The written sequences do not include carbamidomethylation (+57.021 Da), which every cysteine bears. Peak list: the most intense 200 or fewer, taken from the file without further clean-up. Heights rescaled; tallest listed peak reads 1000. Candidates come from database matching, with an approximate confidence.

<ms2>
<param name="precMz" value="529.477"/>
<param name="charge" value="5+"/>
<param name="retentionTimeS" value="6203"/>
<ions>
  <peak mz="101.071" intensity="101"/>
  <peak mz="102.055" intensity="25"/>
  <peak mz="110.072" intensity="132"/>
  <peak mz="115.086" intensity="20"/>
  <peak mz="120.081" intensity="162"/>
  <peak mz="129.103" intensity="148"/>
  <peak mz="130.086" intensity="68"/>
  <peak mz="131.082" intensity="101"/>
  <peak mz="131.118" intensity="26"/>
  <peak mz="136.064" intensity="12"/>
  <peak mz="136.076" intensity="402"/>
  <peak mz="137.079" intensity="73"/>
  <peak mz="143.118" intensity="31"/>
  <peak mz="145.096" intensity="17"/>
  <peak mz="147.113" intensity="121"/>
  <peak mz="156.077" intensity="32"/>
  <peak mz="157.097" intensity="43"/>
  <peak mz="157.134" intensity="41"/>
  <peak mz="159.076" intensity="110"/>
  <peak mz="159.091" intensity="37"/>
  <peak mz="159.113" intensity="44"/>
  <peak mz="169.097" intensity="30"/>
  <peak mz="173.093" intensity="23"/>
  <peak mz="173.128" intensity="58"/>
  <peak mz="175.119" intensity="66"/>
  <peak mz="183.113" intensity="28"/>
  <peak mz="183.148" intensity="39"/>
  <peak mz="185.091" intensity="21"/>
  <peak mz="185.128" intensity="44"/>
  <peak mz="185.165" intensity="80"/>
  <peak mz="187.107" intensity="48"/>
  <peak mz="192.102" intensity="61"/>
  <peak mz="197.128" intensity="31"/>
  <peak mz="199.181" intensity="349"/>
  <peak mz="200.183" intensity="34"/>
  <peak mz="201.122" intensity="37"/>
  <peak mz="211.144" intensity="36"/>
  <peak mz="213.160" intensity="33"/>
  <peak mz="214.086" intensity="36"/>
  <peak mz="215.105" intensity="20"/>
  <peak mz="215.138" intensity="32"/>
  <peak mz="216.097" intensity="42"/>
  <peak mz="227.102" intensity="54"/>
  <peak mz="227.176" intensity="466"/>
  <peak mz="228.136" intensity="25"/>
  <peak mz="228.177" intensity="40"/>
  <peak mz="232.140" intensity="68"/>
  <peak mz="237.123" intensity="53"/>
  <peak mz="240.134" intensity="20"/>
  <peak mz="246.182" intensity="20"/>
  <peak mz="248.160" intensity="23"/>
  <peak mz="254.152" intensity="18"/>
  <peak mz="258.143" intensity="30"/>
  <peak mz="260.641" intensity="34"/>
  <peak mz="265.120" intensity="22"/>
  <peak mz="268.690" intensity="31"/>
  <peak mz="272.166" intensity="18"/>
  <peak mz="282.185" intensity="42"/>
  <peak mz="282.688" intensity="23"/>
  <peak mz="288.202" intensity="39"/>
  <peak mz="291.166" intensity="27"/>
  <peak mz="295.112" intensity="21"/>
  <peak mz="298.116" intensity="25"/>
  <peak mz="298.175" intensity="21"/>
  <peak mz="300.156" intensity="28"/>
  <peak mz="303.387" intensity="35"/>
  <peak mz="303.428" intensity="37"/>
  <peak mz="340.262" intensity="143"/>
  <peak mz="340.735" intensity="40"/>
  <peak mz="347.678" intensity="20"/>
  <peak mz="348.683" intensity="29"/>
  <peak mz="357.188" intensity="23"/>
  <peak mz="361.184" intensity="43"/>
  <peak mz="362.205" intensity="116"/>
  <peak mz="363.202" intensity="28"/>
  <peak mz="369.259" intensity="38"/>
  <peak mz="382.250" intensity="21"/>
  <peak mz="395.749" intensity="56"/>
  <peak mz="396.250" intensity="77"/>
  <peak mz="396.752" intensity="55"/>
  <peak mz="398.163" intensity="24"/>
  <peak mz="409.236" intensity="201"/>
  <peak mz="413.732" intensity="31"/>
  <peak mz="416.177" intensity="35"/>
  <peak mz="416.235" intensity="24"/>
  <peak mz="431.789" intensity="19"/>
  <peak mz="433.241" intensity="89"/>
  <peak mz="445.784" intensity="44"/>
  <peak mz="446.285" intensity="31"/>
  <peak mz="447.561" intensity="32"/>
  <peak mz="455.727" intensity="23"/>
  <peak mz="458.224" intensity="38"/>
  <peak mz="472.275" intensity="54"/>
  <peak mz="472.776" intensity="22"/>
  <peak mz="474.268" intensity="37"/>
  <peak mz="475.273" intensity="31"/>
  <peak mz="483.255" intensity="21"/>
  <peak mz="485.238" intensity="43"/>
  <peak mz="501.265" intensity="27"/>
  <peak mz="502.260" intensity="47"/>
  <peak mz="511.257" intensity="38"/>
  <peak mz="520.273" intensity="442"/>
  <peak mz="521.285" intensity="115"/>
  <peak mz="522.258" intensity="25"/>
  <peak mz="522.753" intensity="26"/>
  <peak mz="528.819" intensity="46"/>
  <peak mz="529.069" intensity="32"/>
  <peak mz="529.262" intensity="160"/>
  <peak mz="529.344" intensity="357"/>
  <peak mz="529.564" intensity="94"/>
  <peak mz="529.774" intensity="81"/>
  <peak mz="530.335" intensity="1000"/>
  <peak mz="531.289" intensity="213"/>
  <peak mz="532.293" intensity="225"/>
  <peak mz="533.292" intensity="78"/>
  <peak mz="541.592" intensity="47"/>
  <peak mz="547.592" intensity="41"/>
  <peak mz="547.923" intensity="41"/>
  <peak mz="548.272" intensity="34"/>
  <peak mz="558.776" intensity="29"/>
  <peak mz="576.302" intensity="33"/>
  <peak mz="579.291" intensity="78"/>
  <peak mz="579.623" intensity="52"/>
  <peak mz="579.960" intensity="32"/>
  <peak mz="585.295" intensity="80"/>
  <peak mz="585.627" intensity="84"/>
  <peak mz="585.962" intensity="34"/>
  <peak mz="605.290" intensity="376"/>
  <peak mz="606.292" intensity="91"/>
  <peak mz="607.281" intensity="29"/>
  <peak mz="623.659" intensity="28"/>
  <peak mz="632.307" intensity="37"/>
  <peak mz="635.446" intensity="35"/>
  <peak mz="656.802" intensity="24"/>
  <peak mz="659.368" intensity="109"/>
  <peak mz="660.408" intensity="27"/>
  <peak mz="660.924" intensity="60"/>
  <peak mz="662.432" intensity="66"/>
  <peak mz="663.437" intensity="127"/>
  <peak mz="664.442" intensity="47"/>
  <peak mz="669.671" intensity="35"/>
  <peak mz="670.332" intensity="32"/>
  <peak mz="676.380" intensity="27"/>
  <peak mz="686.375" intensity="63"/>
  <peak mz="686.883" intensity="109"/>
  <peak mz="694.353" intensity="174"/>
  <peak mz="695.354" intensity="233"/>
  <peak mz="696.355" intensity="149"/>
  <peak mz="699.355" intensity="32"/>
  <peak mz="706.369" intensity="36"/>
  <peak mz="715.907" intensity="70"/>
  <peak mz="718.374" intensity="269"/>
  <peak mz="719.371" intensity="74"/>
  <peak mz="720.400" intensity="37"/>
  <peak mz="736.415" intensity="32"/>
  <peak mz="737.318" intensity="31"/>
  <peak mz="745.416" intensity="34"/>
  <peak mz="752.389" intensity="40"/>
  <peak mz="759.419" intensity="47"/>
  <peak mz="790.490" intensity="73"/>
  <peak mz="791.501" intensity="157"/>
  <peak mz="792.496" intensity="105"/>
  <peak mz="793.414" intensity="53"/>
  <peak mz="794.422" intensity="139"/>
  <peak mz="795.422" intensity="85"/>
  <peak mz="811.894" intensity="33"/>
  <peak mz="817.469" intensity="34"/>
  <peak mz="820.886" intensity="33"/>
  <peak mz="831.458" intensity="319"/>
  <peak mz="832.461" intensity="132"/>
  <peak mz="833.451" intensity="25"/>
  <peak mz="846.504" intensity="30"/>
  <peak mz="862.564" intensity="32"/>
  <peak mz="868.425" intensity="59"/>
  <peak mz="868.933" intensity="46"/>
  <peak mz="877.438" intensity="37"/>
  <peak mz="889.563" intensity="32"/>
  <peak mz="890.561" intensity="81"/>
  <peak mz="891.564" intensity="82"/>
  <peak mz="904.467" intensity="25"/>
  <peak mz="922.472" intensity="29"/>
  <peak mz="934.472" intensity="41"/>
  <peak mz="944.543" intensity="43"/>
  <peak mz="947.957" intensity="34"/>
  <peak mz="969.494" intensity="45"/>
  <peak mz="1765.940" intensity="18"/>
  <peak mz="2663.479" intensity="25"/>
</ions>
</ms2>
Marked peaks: imm(Q) 101.071, imm(E) 102.055, imm(H) 110.072, y1-H2O 129.103, y1-NH3 130.086, imm(Y) 136.076, imm(Y) M+1 137.079, y1 147.113, y3-NH3²⁺ 173.093, a2 183.148, b2 211.144, y2-NH3 258.143, y5²⁺ 260.641, b6²⁺ 357.188, y3 362.205, b7²⁺ 413.732, y4 433.241, y5-H2O 502.260, y5 520.273, b9²⁺ 521.285, b15³⁺ 585.295, b15³⁺ M+1 585.627, b15³⁺ M+2 585.962, y7 706.369, b13²⁺ 752.389, b15-H2O²⁺ 868.425, b15-H2O²⁺ M+1 868.933, b15²⁺ 877.438, b17²⁺ 969.494
Proposed peptides:
1. IPEVHHISQDPLHYSIASVSASQK	0.90
Modifications: none | Formula: C117H183N33O37 | Calculated mass: 2642.3453 Da | Matched intensity: 19% | Protein match: D-glutamate cyclase, mitochondrial (DGLUCY, Q7Z3D6) | Precursor neutral mass: 2642.349 Da

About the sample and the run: Sample from Homo sapiens. Sample details: material: brain tissue; clinical group: idiopathic Parkinson's disease. The peptides result from digestion with trypsin. Peptides were fragmented with HCD and the spectra were recorded on Q Exactive HF.